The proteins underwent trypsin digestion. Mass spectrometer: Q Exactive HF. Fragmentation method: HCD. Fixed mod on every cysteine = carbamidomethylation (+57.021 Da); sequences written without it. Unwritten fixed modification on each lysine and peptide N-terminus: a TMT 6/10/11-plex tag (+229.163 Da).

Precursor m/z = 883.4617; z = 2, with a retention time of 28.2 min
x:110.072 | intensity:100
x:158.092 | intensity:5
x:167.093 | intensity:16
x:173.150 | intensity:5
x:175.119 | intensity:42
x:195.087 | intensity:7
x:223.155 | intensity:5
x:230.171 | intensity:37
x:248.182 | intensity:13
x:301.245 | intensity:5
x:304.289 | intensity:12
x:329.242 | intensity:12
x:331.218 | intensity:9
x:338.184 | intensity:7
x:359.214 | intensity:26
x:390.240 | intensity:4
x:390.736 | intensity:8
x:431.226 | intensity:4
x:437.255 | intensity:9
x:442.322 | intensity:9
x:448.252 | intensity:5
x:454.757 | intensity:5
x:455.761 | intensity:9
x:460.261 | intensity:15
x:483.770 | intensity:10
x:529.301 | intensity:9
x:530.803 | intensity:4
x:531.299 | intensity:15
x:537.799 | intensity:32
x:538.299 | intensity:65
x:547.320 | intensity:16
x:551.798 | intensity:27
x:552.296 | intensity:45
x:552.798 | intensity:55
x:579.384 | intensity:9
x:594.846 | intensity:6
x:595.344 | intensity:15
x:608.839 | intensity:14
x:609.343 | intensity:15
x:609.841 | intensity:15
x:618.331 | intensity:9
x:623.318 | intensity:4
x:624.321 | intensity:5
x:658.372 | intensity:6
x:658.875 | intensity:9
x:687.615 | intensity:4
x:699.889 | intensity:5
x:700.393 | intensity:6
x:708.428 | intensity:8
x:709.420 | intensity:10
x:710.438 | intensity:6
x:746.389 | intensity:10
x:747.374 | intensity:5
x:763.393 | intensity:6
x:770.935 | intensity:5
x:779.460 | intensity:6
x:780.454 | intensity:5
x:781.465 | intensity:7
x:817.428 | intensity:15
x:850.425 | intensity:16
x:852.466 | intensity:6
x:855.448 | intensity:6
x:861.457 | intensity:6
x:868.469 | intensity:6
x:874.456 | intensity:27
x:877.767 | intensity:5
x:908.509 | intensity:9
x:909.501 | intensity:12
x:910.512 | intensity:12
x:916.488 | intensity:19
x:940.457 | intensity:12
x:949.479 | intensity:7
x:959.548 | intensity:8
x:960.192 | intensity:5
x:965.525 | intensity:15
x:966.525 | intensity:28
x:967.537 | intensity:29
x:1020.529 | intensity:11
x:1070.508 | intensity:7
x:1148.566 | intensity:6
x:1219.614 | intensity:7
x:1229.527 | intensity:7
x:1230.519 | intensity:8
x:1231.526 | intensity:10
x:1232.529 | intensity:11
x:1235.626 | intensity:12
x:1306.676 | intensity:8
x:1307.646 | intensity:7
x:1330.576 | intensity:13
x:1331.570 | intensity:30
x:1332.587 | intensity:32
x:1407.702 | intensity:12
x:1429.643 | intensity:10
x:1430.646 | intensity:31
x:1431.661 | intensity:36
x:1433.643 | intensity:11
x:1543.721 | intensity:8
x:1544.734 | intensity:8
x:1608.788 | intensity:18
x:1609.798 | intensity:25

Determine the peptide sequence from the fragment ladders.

The precursor sits at m/z 883.4617 with charge 2+, so the neutral mass is 1764.909 Da.

y ladder, starting at 19.018 for water plus a proton, read from the C-terminus:
y1 175.119: +156.101 = R
y 448.252: +273.133 = a gap that could be C(+57.02) + L/I
y 547.320: +99.068 = V
y 763.393: +216.073 = a gap that could be D + T, or E + S
y 850.425: +87.032 = S
y 1020.529: +170.104 = a gap that could be A + V, or G + L/I
y 1235.626: +215.097 = a gap that could be N + T, or Q + S
y 1306.676: +71.050 = A
Gap from the last y ion to MH+: 459.24 = a gap that could be E + T, after taking off the terminal +229.16

Take a proton (1.007) as the start and read the b series from the N-terminus:
b1 359.214: +358.207 = E with the terminal +229.16
b2 460.261: +101.047 = T
b3 531.299: +71.038 = A
b4 618.331: +87.032 = S
b5 746.389: +128.058 = Q
b6 817.428: +71.039 = A
b7 916.488: +99.060 = V
b 1219.614: +303.126 = a gap that could be M(+15.99) + R

So far the sequence reads ETASQAVS[gap 216.073]V[gap 273.133]R, with masses in place of the unread parts.

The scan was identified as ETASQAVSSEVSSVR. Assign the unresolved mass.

The gap of 216.073 is SE, calculated 216.075.
The gap of 273.133 is SSV, calculated 273.132.
The peptide's calculated mass is 1764.906 Da.

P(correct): 99%
Marked peaks: [(175.119, "y1+"), (230.171, "tag ion"), (874.456, "prec-H2O++"), (359.214, "b1+"), (916.488, "b7+"), (850.425, "y8+"), (547.320, "y5+"), (817.428, "b6+"), (460.261, "b2+"), (531.299, "b3+"), (1407.702, "y14+"), (1235.626, "y12+"), (1020.529, "y10+"), (746.389, "b5+"), (331.218, "a1+"), (618.331, "b4+"), (1306.676, "y13+"), (1219.614, "b10+"), (763.393, "y7+"), (448.252, "y4+"), (158.092, "y1-NH3+"), (431.226, "y4-NH3+")]